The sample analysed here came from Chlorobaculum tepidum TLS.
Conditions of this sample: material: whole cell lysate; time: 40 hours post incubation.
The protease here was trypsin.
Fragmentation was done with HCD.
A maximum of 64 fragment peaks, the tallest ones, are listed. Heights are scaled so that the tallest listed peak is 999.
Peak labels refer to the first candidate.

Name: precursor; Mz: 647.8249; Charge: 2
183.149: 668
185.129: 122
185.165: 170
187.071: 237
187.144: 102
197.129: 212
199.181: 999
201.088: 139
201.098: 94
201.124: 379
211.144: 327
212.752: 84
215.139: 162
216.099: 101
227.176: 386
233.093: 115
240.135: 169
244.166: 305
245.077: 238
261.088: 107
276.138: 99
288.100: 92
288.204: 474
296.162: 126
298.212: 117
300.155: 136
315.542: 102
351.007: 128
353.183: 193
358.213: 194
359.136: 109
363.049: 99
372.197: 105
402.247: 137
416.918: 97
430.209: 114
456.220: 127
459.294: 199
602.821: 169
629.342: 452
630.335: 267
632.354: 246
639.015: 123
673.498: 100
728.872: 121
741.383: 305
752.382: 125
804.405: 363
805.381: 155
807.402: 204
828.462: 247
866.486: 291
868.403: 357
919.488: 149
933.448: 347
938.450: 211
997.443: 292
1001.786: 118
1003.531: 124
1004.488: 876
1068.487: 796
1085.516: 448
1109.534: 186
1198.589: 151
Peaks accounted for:
y4: 402.25
y8: 868.40
y9: 997.44
y10: 1068.49
b2: 227.18
b3: 298.21
y6-CH4SO: 632.35
y8-CH4SO: 804.41
y9-CH4SO: 933.45
y10-CH4SO: 1004.49
a2: 199.18
First choice: LIAEGDFM(+15.99)GAVR (probable)
Modified residues: oxidation on M8 | Matched intensity: 33% | Cleavages seen: 4 of 11 | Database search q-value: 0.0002 | Protein match: Glutamate synthase, small subunit (gltD-1, Q8KF59)